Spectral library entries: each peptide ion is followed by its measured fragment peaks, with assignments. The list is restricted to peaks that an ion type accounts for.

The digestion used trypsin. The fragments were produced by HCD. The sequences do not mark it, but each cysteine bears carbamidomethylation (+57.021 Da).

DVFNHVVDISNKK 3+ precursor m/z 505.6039
187.107 999 a2
215.102 94 b2
252.108 49 int NH
399.177 188 int FNH
476.284 98 y4
498.243 75 int VFNH
520.297 117 y9++
577.315 48 y10++
589.366 98 y5
650.853 82 y11++
704.398 85 y6
712.350 62 b6
803.453 196 y7
902.532 79 y8
Confidence: secure

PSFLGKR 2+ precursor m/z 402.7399
86.096 218 imm L/I
112.087 25 imm R-NH3
120.081 241 imm F
157.097 309 a2
167.080 103 b2-H2O
175.119 258 y1
185.094 133 b2
186.124 58 int GK
207.113 53 int SF-CO
235.109 26 int SF
310.698 31 y5++
314.150 70 b3-H2O
332.160 55 b3
343.209 48 y3-NH3
354.214 56 y6++
360.236 230 y3
456.294 34 y4-NH3
473.319 248 y4
603.358 26 y5-NH3
620.388 473 y5
689.412 66 y6-H2O
690.396 54 y6-NH3
707.419 999 y6
Confidence: secure